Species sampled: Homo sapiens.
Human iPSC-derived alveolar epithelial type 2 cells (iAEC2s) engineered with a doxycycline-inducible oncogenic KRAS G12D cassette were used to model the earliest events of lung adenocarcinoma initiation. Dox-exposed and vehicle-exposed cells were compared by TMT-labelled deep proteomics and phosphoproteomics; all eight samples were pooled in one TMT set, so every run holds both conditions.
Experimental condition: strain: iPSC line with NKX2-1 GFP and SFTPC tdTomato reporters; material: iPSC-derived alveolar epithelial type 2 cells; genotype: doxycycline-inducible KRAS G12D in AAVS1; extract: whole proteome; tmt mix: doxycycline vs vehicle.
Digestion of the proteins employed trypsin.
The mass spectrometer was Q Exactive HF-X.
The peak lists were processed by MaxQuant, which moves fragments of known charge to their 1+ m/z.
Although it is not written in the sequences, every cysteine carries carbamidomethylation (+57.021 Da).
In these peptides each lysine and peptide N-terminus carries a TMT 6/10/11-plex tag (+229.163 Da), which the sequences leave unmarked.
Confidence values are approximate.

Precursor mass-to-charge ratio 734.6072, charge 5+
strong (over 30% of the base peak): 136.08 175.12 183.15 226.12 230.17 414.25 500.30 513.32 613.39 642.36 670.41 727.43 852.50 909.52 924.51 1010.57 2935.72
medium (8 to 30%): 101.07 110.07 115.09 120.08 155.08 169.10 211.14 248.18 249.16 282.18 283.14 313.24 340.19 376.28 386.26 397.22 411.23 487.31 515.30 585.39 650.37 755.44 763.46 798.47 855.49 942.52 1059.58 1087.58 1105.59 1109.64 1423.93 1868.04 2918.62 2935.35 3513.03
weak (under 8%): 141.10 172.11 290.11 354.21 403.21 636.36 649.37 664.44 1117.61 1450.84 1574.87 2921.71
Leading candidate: GVNIGGAGSYIYEKPLAEGPQVTGPIEVPAAR
Estimated probability: 0.99
PTMs: only the fixed ones
Matched intensity: 79%
Cleavages seen: 19 of 31
Order taken from the database: G1-V2, I11-K14, P15-Q21, P29-A31
Identified fragments:
101.07	imm Q
136.08	imm Y
141.10	internal PA-CO
155.08	internal GP
169.10	internal PA
175.12	y1+
183.15	internal PL-CO
211.14	internal PL
226.12	internal PQ
230.17	cleaved tag
282.18	internal PLA
283.14	internal GPQ
340.19	internal PIE
386.26	b2+
397.22	y4-NH3+
411.23	internal PLAE
414.25	y4+
487.31	internal EK
500.30	b3+
513.32	y5+
585.39	a4+
613.39	b4+
642.36	y6+
650.37	internal YEK
670.41	b5+
727.43	b6+
755.44	y7+
763.46	internal IYEK
798.47	b7+
852.50	y8+
855.49	b8+
909.52	y9+
924.51	b9-H2O+
942.52	b9+
1010.57	y10+
1087.58	b10-H2O+
1105.59	b10+
1109.64	y11+
1868.04	b14+